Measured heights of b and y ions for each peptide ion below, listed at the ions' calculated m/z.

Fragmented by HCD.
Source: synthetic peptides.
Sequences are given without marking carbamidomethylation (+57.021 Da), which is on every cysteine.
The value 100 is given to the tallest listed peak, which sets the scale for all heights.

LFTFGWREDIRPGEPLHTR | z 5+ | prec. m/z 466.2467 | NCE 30
175.119	8	y_1
176.108	14	y_4 3+
207.116	12	y_3 2+
261.160	12	b_2
276.167	11	y_2
312.185	16	y_5 2+
392.560	69	y_10 3+
413.226	37	y_3
453.743	5	y_8 2+
509.276	2	b_4
526.310	8	y_4
531.794	3	y_9 2+
587.976	4	y_14 3+
588.336	89	y_10 2+
601.306	8	b_15 3+
606.983	84	y_15 3+
623.362	9	y_5
656.006	100	y_16 3+
689.689	51	y_17 3+
710.371	3	y_12 2+
711.370	3	b_11 2+
718.369	2	b_18 3+
901.455	5	b_15 2+
906.479	5	y_8

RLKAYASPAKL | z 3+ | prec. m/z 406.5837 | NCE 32
132.102	60	y_1
214.647	23	y_4 2+
235.166	27	b_4 2+
258.163	9	y_5 2+
260.197	80	y_2
270.192	18	b_2
316.698	19	b_5 2+
331.234	24	y_3
352.216	9	b_6 2+
395.732	23	b_7 2+
398.287	53	b_3
428.287	100	y_4
444.259	52	b_8 2+
469.325	62	b_4
479.777	31	b_9 2+
515.319	57	y_5
543.825	11	b_10 2+
586.356	35	y_6
632.388	28	b_5
703.425	36	b_6
749.419	7	y_7
790.457	55	b_7
887.510	5	b_8
958.547	33	b_9

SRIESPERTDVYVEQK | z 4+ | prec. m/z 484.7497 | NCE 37
147.113	12	y_1
244.140	5	b_2
275.171	6	y_2
357.224	3	b_3
404.214	6	y_3
455.233	1	y_11 3+
478.251	2	b_8 2+
484.244	1	y_12 3+
486.267	10	b_4
503.282	12	y_4
528.775	2	b_9 2+
573.299	5	b_5
586.289	100	b_10 2+
635.823	12	b_11 2+
666.346	3	y_5
717.355	5	b_12 2+
765.414	11	y_6
799.394	3	b_7

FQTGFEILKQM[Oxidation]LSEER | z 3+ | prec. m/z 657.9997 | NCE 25
175.119	1	y_1
276.134	29	b_2
304.162	2	y_2
377.182	5	b_3
454.711	1	y_7 2+
518.758	3	y_8 2+
520.236	2	y_4
575.300	4	y_9 2+
581.272	1	b_5
631.842	3	y_10 2+
633.320	2	y_5
696.364	7	y_11 2+
769.898	6	y_12 2+
770.397	3	b_13 2+
780.356	1	y_6
798.409	25	y_13 2+
823.398	1	b_7
848.932	100	y_14 2+
908.414	3	y_7
912.962	3	y_15 2+
1036.509	1	y_8

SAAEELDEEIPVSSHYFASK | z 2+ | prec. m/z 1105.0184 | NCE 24
159.076	2	b_2
230.114	2	b_3
234.145	5	y_2
305.182	5	y_3
359.156	3	b_4
452.250	7	y_4
488.199	10	b_5
601.283	8	b_6
615.314	5	y_5
716.310	8	b_7
752.373	3	y_6
839.405	5	y_7
845.352	10	b_8
861.423	2	y_15 2+
925.944	3	y_16 2+
926.437	17	y_8
974.395	33	b_9
990.465	2	y_17 2+
1025.984	6	y_18 2+
1087.479	26	b_10
1122.558	100	y_10
1235.642	16	y_11
1283.600	2	b_12
1364.684	9	y_12
1370.632	1	b_13
1493.727	7	y_13
1594.723	2	b_15
1608.754	10	y_14
1721.838	3	y_15
1757.786	3	b_16

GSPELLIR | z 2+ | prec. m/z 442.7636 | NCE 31
145.061	2	b_2
175.119	100	y_1
288.203	8	y_2
370.737	29	y_6 2+
514.371	7	y_4
643.414	11	y_5
740.466	8	y_6

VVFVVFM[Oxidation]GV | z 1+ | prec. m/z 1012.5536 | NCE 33
199.144	28	b_2
322.143	13	y_3
346.213	100	b_3
445.281	49	b_4
469.212	12	y_4
544.349	9	b_5
691.418	5	b_6

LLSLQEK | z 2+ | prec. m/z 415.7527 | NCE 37
147.113	29	y_1
227.175	23	b_2
259.153	5	y_4 2+
276.155	53	y_2
314.207	5	b_3
404.214	36	y_3
517.298	26	y_4
604.330	100	y_5
717.414	23	y_6

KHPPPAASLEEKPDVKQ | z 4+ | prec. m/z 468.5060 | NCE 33
147.076	100	y_1
182.111	1	b_3 2+
230.637	39	b_4 2+
266.161	52	b_2
275.171	49	y_2
279.163	52	b_5 2+
293.663	16	y_5 2+
314.682	42	b_6 2+
350.200	20	b_7 2+
357.711	7	y_6 2+
362.533	7	y_9 3+
363.214	82	b_3
374.240	44	y_3
391.543	1	y_10 3+
393.716	10	b_8 2+
422.232	16	y_7 2+
450.259	3	b_9 2+
460.267	53	b_4
471.252	5	y_13 3+
486.753	30	y_8 2+
489.267	6	y_4
503.603	15	y_14 3+
514.780	2	b_10 2+
535.954	9	y_15 3+
543.295	30	y_9 2+
579.301	2	b_11 2+
581.641	2	y_16 3+
586.320	70	y_5
586.812	41	y_10 2+
622.330	30	y_11 2+
628.357	30	b_6
657.849	14	y_12 2+
699.394	14	b_7
706.375	15	y_13 2+
714.414	17	y_6
754.901	6	y_14 2+
786.426	7	b_8
843.457	15	y_7
972.500	16	y_8
1085.584	3	y_9
1172.616	2	y_10
1243.653	2	y_11